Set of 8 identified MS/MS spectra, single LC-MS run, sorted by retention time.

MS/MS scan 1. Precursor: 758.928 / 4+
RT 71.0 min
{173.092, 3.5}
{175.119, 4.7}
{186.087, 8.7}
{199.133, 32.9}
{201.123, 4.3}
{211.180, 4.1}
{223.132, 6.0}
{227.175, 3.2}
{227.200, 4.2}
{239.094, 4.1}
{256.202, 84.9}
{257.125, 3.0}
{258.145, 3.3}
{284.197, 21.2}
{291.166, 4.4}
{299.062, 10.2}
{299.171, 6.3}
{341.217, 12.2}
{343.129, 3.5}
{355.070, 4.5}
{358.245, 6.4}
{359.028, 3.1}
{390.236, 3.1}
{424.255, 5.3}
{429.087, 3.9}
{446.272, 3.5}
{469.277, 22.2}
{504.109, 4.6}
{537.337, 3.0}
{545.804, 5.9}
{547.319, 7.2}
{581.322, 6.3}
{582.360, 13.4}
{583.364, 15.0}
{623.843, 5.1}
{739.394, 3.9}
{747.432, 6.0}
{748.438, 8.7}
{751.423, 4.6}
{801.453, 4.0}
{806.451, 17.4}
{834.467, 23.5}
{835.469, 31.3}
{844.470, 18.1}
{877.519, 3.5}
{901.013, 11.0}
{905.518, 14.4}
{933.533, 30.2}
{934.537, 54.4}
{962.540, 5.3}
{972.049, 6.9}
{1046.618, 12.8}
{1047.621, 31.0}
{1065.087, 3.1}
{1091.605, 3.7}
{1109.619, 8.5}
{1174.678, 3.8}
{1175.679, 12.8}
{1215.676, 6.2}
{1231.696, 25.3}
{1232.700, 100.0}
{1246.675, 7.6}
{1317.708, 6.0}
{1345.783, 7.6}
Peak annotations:
291.166: y3 +GSK
390.236: y4 +V
739.394: y7 +FTT
1109.619: y11
1246.675: y12 +H
623.843: y12^2+
1317.708: y13 +A
751.423: y15^2+ +AL
844.470: y17^2+ +SV
901.013: y18^2+ +I
972.049: y20^2+ +AA
227.175: b2 +IL
806.451: b9
905.518: b10 +V
962.540: b11 +G
545.804: b12^2+ +Q
581.322: b13^2+ +A
1091.605: y11-18
835.469: y17-18^2+
877.519: a10
257.125: int. GQA
258.145: int. SVA
284.197: int. VAL
Ranking:
  ILIHAGSGGVGQAAISVALAHGLTVFTTVGSK: highly likely, 90%
Chemical formula: C136H226N38O40
Cleavages seen: 15 of 31

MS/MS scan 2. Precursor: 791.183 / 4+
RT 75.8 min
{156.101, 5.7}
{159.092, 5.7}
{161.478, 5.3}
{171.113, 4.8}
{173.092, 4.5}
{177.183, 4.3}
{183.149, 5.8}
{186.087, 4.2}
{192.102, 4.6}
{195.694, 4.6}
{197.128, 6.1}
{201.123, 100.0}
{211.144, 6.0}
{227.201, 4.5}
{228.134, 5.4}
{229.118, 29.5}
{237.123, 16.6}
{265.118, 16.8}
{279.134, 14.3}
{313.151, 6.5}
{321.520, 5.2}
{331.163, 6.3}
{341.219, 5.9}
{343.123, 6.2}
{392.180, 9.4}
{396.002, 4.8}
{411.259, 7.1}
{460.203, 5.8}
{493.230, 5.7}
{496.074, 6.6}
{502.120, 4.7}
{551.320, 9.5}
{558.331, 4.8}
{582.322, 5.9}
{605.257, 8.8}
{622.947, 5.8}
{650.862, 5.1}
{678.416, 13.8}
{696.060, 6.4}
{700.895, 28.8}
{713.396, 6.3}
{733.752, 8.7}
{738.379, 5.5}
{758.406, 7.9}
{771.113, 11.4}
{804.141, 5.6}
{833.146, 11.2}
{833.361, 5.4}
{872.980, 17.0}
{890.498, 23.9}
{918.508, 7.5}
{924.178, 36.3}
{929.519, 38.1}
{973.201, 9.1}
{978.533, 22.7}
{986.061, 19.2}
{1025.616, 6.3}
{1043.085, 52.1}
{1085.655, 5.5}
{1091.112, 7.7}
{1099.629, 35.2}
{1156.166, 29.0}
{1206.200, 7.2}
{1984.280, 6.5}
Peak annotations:
551.320: y9^2+
700.895: y12^2+ +GIE
758.406: y13^2+ +D
872.980: y15^2+ +TK
582.322: y15^3+
929.519: y16^2+ +I
986.061: y17^2+ +I
1043.085: y18^2+ +N
1099.629: y19^2+ +I
1156.166: y20^2+ +L
771.113: y20^3+
804.141: y21^3+ +V
833.146: y22^3+ +S
890.498: y24^3+ +GD
924.178: y25^3+ +T
978.533: y26^3+ +Y
229.118: b2 +DI
392.180: b3 +Y
493.230: b4 +T
1091.112: y19-17^2+
833.361: b8-18
201.123: a2
171.113: int. GI
228.134: int. IN
237.123: int. YT-28
265.118: int. YT
341.219: int. LIN
Ranking:
  DIYTGDSVLINIITKDGIEVRTLTLRQD: almost certain, 99%
Chemical formula: C138H233N37O47
Cleavages seen: 14 of 27
Protein: Proteasome subunit beta type-1 (Prosbeta6, P40304)
Protein's organism: Drosophila melanogaster

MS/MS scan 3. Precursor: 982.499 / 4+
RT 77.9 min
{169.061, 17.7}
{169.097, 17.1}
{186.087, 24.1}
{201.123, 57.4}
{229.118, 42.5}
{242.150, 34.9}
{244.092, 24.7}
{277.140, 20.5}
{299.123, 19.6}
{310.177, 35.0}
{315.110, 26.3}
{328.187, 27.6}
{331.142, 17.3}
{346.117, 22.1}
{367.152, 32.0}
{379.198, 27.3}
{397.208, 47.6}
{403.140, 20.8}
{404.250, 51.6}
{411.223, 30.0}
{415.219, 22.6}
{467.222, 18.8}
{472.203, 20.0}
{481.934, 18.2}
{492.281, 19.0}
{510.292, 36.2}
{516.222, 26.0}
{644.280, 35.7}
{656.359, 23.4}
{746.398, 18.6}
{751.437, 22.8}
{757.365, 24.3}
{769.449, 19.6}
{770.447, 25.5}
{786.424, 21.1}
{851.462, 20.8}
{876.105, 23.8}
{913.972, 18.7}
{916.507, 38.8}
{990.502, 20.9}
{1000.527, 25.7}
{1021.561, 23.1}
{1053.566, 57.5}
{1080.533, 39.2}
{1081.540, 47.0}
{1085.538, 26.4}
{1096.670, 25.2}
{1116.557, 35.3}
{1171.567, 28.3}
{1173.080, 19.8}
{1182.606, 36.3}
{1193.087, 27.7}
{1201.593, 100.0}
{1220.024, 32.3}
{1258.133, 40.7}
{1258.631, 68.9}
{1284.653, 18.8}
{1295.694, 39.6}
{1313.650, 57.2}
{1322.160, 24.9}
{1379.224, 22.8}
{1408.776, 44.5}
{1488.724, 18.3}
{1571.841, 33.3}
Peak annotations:
404.250: y4
746.398: y7 +NLD
916.507: y9 +GI
1053.566: y10 +H
1182.606: y11 +E
1295.694: y12 +L
1408.776: y13 +L
1571.841: y14 +Y
786.424: y14^2+
1000.527: y17^2+ +WEL
1080.533: y18^2+ +C[Carbamidomethyl]
1173.080: y20^2+ +NA
1201.593: y21^2+ +G
1258.133: y22^2+ +I
1322.160: y23^2+ +Q
229.118: b2 +EV
328.187: b3 +V
415.219: b4 +S
656.359: b6 +IQ
769.449: b7 +I
1171.567: b11
1284.653: b12 +I
1193.087: y21-17^2+
1313.650: y23-17^2+
310.177: b3-18
397.208: b4-18
510.292: b5-18
751.437: b7-18
201.123: a2
186.087: int. GQ
242.150: int. IQ
331.142: int. C[Carbamidomethyl]GI
346.117: int. GQC[Carbamidomethyl]
403.140: int. GQC[Carbamidomethyl]G
1258.631: y22^2+ M+1
Ranking:
  EVVSIQIGQC[Carbamidomethyl]GIQIGNAC[Carbamidomethyl]WELYLLEHGINLDGSLK: almost certain, 99%
Chemical formula: C173H276N46O54S2
Cleavages seen: 20 of 34
Protein: Tubulin alpha-4 chain (alphaTub67C, P06606)
Protein's organism: Drosophila melanogaster

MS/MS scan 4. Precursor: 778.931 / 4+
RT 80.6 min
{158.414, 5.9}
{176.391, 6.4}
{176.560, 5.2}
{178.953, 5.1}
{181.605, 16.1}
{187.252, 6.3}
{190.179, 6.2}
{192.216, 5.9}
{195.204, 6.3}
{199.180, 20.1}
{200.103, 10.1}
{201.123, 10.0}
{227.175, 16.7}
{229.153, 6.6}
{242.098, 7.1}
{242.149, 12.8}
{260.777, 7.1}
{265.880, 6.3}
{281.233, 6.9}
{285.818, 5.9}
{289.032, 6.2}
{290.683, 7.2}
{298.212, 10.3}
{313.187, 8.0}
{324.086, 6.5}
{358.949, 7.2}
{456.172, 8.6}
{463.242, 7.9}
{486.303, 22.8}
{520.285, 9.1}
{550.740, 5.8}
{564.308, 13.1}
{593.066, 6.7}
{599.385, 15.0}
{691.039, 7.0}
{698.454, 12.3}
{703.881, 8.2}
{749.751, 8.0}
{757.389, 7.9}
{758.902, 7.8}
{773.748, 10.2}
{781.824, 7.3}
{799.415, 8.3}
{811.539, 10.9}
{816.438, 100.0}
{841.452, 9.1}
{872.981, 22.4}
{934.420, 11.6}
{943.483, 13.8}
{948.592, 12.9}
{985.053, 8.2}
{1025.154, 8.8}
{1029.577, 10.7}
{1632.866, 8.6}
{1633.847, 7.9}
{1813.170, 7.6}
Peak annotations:
486.303: y4
599.385: y5 +L
698.454: y6 +V
811.539: y7 +L
948.592: y8 +H
703.881: y12^2+
816.438: y14^2+ +PQ
872.981: y15^2+ +L
227.175: b2 +LL
298.212: b3 +A
757.389: b7
943.483: b9 +VS
758.902: y13-18^2+
199.180: a2
200.103: int. AQ
201.123: int. SI
242.149: int. QL
313.187: int. IAQ
456.172: int. PQDD
Ranking:
  LLAVEAC[Carbamidomethyl]VSIAQLLPQDDVEHLVLPTLR: highly likely, 90%
Chemical formula: C139H234N36O42S
Cleavages seen: 12 of 27
Protein: Serine/threonine-protein phosphatase PP2A 65 kDa regulatory subunit (Pp2A-29B, P36179)
Protein's organism: Drosophila melanogaster

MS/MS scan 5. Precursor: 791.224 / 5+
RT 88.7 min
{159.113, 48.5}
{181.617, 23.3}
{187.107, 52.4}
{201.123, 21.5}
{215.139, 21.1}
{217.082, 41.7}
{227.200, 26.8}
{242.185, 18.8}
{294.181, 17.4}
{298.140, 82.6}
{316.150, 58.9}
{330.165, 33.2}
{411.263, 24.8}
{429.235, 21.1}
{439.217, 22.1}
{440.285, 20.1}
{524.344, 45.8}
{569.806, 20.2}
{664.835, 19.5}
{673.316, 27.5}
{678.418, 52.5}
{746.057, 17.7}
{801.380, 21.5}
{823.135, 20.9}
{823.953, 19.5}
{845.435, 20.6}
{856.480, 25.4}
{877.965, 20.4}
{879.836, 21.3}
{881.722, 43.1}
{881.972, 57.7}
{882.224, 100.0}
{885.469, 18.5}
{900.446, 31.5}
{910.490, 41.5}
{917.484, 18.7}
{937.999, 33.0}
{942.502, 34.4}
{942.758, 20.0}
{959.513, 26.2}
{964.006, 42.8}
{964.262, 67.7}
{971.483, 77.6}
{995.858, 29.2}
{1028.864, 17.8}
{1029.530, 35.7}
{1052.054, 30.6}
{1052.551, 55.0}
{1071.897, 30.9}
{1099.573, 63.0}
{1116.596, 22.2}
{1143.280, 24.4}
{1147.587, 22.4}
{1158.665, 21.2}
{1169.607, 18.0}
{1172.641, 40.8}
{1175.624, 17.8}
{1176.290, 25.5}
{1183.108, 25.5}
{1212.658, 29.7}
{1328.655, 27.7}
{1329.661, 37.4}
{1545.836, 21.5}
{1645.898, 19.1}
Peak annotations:
439.217: y3 +YEK
673.316: y5 +AY
801.380: y6 +Q
900.446: y7 +V
971.483: y8 +A
1099.573: y9 +K
1212.658: y10 +L
1545.836: y13 +GYL
1052.054: y18^2+
1172.641: y20^2+ +IK
1028.864: y26^3+
187.107: b2 +VS
316.150: b3 +E
429.235: b4 +L
298.140: b3-18
159.113: a2
330.165: int. SEL
440.285: int. PTLK
1052.551: y18^2+ M+1
Ranking:
  VSELPTLKTYANYQIKTVEEVGYLLKAVQAYYEK: highly likely, 90%
Chemical formula: C184H287N41O55
Cleavages seen: 14 of 33
Protein: Trehalose 6-phosphate phosphatase (Tppl, Q9VM18)
Protein's organism: Drosophila melanogaster

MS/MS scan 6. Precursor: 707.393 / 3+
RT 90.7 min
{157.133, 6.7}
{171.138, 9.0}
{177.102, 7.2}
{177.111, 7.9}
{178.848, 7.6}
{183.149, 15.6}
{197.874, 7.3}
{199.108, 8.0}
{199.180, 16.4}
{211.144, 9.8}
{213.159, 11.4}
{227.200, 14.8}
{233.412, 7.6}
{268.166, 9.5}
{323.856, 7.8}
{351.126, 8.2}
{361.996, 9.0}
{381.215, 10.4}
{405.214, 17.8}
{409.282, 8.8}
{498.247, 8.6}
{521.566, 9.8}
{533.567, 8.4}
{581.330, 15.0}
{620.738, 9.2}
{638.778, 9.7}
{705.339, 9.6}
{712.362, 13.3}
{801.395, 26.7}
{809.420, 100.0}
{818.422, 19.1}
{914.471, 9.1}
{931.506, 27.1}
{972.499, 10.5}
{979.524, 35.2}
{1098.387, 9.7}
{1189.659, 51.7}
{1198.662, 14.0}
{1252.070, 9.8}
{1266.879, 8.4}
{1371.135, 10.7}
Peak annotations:
381.215: y3 +SFK
581.330: y5 +SI
712.362: y6 +M
809.420: y7 +P
405.214: y7^2+
979.524: y9 +GL
1189.659: y11 +PI
818.422: b7
931.506: b8 +L
1198.662: b11 +PIG
801.395: b7-17
914.471: b8-17
199.180: a2
183.149: int. LP-28
211.144: int. LP
268.166: int. PIG
Ranking:
  ILGFIC[Carbamidomethyl]NLPIGLPMSISFK: highly likely, 90%
Chemical formula: C100H162N22O24S2
Cleavages seen: 8 of 18
Protein: Sphingolipid delta(4)-desaturase DES1 (ifc, Q94515)
Protein's organism: Drosophila melanogaster

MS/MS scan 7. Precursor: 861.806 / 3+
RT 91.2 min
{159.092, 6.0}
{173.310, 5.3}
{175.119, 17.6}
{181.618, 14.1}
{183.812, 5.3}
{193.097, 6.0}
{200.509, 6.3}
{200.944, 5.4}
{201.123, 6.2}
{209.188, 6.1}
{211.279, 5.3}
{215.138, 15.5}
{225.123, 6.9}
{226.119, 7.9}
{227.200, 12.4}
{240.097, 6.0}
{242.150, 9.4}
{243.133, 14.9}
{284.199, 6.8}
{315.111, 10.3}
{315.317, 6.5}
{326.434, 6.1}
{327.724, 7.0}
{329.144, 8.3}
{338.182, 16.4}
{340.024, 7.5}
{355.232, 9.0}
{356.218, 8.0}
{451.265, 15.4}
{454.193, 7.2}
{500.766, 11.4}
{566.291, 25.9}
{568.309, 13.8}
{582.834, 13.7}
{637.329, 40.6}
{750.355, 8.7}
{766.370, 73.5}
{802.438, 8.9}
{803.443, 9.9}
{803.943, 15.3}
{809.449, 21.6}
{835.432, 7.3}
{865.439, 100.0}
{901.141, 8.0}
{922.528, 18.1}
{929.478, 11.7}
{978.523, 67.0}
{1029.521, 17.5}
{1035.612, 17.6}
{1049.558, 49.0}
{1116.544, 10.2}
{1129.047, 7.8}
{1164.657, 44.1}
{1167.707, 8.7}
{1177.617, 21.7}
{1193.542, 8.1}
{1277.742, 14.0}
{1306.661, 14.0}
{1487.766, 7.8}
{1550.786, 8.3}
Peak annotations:
175.119: y1 +R
338.182: y2 +Y
451.265: y3 +L
566.291: y4 +D
637.329: y5 +A
766.370: y6 +E
865.439: y7 +V
978.523: y8 +L
1049.558: y9 +A
1177.617: y10 +Q
1306.661: y11 +E
568.309: b5
809.449: b7 +QL
922.528: b8 +L
1035.612: b9 +I
1164.657: b10 +E
582.834: b10^2+
1277.742: b11 +I
803.443: b14^2+ +EQA
226.119: b2-18
215.138: int. IE-28
225.123: int. IE-18
242.150: int. IQ
243.133: int. IE
329.144: int. EQA
355.232: int. IQL
356.218: int. LIE
803.943: b14^2+ M+1
Ranking:
  KDPNIQLLIEIEQALVEADLYR: almost certain, 99%
Chemical formula: C116H191N29O37
Cleavages seen: 16 of 21
Protein: Brahma associated protein 155 kDa (mor, Q9VF03)
Protein's organism: Drosophila melanogaster

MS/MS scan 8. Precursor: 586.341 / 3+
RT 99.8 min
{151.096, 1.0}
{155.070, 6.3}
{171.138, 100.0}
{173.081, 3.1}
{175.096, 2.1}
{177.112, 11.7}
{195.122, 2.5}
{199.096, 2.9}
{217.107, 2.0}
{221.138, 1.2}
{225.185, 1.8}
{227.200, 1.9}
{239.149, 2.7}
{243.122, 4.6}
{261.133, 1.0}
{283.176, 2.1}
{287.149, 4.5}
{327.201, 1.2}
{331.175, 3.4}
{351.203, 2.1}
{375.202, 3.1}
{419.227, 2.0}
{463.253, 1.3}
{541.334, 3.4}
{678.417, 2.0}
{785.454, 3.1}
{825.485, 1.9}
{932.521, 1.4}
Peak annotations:
351.203: y3 +FGK
678.417: y6 +TLI
825.485: y7 +F
541.334: b5
785.454: b7 +PF
932.521: b8 +F
177.112: b3-18^2+
Ranking:
  KLEAVPFFFTLIFGK: highly likely, 90%
Chemical formula: C90H133N17O19
Cleavages seen: 5 of 14

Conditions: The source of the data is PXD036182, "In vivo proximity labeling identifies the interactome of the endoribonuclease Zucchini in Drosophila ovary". Origin (species): Drosophila melanogaster. Experimental condition: material: ovary; extract: streptavidin-enriched biotinylated peptides. The protein sample was treated with trypsin for digestion. Data were collected with HCD fragmentation on Orbitrap Eclipse.